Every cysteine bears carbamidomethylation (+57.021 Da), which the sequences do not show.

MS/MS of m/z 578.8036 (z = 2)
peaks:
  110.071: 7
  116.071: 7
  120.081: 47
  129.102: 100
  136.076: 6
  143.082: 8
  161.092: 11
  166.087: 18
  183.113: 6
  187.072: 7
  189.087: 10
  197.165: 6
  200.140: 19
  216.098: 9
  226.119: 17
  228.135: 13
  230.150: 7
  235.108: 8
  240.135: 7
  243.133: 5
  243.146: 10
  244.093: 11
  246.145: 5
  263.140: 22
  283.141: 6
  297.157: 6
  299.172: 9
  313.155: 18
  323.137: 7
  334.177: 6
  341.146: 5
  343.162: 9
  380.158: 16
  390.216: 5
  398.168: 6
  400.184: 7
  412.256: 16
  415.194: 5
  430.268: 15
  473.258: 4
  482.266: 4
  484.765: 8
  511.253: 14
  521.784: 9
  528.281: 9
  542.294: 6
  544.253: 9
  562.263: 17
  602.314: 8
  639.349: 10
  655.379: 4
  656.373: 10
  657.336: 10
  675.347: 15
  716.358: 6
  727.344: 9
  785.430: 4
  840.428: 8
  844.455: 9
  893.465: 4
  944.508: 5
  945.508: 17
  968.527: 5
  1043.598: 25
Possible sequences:
1. STKLGDNKFF (prob. 99%)
Calculated mass: 1155.5924 Da
Bond coverage: 7 of 9
From protein: Metaxin-1 homolog (mtx-1, O45503)
Location: 171-180
Taxon: Caenorhabditis elegans
Stretches of unproven order: S1-T2, G5-D6
Labelled peaks:
166.087  y1
313.155  y2
727.344  y6
840.428  y7
968.527  y8
484.765  y8²⁺
189.087  b2
430.268  b4
602.314  b6
716.358  b7
844.455  b8
299.172  b3-H2O
412.256  b4-H2O
161.092  a2
390.216  int(NKF)
400.184  int(LGDN)
415.194  int(GDNK)
120.081  imm F

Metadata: The sample material stems from Caenorhabditis elegans. Recorded for this sample: strain: syp-4::ha(ie29); gfp::cosa-1(meIs8); genotype: HA-tagged SYP-4, GFP-tagged COSA-1; material: meiotic nuclei from germline; time: young adult (48 hours after L1); medium: peptone-enriched nematode growth medium with E. coli OP50; treatment: bait: anti-HA antibody (SYP-4::HA); extract: anti-HA immunoprecipitation, in-gel digestion. Protein digestion was performed with chymotrypsin.